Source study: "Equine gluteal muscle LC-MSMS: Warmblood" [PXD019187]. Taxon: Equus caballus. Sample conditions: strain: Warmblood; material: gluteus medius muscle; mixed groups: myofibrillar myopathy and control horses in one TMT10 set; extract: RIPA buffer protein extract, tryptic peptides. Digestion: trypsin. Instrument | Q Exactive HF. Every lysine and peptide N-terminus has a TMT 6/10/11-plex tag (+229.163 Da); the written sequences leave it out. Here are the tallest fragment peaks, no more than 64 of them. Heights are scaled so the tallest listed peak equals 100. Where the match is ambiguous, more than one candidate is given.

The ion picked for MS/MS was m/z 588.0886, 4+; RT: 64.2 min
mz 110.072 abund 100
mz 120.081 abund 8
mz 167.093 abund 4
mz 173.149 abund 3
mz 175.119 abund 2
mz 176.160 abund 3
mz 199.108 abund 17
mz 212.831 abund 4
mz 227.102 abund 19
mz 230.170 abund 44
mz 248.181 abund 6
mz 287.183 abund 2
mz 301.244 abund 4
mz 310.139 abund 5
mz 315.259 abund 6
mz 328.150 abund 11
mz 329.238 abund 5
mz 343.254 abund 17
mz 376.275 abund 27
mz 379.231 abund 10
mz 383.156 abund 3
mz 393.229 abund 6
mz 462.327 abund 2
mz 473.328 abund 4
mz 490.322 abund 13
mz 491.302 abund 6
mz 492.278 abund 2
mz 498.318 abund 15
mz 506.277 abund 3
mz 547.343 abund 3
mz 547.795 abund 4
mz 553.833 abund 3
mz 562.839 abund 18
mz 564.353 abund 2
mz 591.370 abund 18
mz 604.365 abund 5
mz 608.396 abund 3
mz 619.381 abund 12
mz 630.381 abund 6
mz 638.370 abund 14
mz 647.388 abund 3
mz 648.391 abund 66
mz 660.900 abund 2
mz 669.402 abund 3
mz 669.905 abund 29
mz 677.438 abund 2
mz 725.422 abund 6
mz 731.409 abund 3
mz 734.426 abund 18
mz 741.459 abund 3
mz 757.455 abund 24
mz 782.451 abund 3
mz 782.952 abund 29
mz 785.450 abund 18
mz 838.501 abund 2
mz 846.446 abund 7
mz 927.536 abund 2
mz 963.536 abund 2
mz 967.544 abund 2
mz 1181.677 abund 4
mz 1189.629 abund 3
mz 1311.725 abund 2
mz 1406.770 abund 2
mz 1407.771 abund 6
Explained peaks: imm H (110.07) | imm F (120.08) | internal-PE-CO (199.11) | internal-PE (227.10) | whole tag (230.17) | internal-PET-H2O (310.14) | a1 (315.26) | internal-PET (328.15) | b1 (343.25) | y1 (376.28) | b5^2+ (393.23) | a2 (462.33) | b2 (490.32) | y2 (491.30) | y4^2+ (498.32) | b7^2+ (506.28) | b8-H2O^2+ (547.80) | y5-H2O^2+ (553.83) | y5^2+ (562.84) | b3 (591.37) | y6^2+ (619.38) | b4-H2O (630.38) | y3 (638.37) | b4 (648.39) | y7-H2O^2+ (660.90) | y7^2+ (669.91) | y8-H2O^2+ (725.42) | y8^2+ (734.43) | a5 (757.46) | y9^2+ (782.95) | b5 (785.45) | internal-PETLEK (927.54)
Possible peptides:
- LFTGHPETLEKFDK - very strong
Modifications: only the fixed ones
Molecular formula: C101[13C]12H176N21[15N]3O29
Theoretical neutral mass: 2348.3349 Da
Error: -4.1 ppm
Matched intensity: 84%
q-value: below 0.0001
Species: Equus caballus
Precursor neutral mass: 2348.325 Da
Order not fixed by the main ion series: none